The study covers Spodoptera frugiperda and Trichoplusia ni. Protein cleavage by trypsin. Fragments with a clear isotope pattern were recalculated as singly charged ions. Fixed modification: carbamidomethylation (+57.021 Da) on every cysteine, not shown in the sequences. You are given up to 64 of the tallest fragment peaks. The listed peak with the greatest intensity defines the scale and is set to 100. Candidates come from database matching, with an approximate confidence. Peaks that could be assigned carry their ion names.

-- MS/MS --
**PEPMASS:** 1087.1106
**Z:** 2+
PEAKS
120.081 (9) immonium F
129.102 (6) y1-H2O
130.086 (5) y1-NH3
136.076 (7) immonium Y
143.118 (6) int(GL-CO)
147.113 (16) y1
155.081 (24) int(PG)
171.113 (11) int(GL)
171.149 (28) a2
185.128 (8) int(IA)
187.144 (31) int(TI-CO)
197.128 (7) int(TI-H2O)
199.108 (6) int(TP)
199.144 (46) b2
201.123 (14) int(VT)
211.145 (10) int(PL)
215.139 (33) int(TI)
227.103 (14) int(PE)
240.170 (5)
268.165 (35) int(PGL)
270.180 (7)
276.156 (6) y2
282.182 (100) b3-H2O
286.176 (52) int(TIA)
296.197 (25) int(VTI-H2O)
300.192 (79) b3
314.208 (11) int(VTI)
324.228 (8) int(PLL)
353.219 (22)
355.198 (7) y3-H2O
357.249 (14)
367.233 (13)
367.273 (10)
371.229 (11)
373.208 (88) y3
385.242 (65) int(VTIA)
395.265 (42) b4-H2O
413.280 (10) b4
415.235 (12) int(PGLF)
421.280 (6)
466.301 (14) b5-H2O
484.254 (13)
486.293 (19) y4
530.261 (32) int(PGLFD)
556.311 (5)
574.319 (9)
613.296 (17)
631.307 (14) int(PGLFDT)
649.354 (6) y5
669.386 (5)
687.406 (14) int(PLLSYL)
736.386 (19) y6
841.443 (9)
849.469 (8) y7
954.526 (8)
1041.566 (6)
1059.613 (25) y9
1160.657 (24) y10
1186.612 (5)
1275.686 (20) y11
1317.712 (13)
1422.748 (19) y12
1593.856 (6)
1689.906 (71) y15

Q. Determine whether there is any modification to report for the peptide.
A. No.

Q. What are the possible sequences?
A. {"VVTIAPGLFDTPLLSYLPEK": "99%"}

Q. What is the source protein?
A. SFRICE_005252 (SFRICE_005252, A0A2H1WAF9, Spodoptera frugiperda), residues 231 to 250 (not unique: other genes encoding it, 1).

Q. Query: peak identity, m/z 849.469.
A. At m/z 849.469 the ion is y7, which denotes the last 7 residues (LSYLPEK), charge 1+.

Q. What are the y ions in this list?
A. y1, y2, y3, y4, y5, y6, y7, y9, y10, y11, y12 and y15.